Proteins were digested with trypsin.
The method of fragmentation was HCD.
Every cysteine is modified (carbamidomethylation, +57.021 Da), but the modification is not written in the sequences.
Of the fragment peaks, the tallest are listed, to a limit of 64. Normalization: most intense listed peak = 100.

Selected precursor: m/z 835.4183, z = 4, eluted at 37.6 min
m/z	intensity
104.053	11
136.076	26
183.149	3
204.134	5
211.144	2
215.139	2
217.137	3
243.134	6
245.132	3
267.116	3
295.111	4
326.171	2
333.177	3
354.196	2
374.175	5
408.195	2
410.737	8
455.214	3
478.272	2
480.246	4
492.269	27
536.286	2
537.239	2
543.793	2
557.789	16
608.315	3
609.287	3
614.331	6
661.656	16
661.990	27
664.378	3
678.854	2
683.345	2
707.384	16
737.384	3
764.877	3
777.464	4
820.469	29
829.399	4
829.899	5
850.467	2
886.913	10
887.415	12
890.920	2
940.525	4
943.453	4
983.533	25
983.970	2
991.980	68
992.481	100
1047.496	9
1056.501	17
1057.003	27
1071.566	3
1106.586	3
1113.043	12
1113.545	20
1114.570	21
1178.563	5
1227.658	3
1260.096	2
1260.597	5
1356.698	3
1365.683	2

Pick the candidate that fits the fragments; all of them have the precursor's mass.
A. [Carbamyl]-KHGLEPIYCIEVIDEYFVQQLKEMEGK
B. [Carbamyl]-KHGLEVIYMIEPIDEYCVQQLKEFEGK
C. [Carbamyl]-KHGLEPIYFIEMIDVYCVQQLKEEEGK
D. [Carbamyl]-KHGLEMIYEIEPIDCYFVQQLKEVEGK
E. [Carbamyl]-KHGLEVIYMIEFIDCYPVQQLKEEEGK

Final answer: B, [Carbamyl]-KHGLEVIYMIEPIDEYCVQQLKEFEGK. Matched b and y fragment ions: 4 for A, 32 for B, 4 for C, 4 for D and 21 for E.

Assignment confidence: confident, 99%
Fragment matches: 104.053 = imm M | 136.076 = imm Y | 183.149 = int. PI-CO | 204.134 = y2+ | 211.144 = int. PI | 215.139 = int. LE-CO | 217.137 = int. MI-CO | 243.134 = int. LE | 245.132 = int. MI | 267.116 = int. YM-CO | 295.111 = int. YM | 326.171 = int. PID | 333.177 = y3+ | 354.196 = b6++ | 374.175 = int. MIE | 408.195 = int. IYM | 410.737 = b7++ | 455.214 = int. EPID | 480.246 = y4+ | 492.269 = b8++ | 537.239 = int. YMIE | 557.789 = b9++ | 608.315 = b5+ | 609.287 = y5+ | 614.331 = b10++ | 661.656 = y16+++ | 661.990 = y16+++ iso1 | 678.854 = b11++ | 683.345 = y11++ | 707.384 = b6+ | 737.384 = y6+ | 764.877 = y12++ | 820.469 = b7+ | 829.399 = y13++ | 829.899 = y13++ iso1 | 850.467 = y7+ | 886.913 = y14++ | 887.415 = y14++ iso1 | 943.453 = y15++ | 983.533 = b8+ | 991.980 = y16++ | 992.481 = y16++ iso1 | 1047.496 = y17-H2O++ | 1056.501 = y17++ | 1057.003 = y17++ iso1 | 1106.586 = y9+ | 1113.043 = y18++ | 1113.545 = y18++ iso1 | 1114.570 = b9+ | 1178.563 = y19++ | 1227.658 = b10+ | 1260.096 = y20++ | 1260.597 = y20++ iso1 | 1356.698 = b11+ | 1365.683 = y11+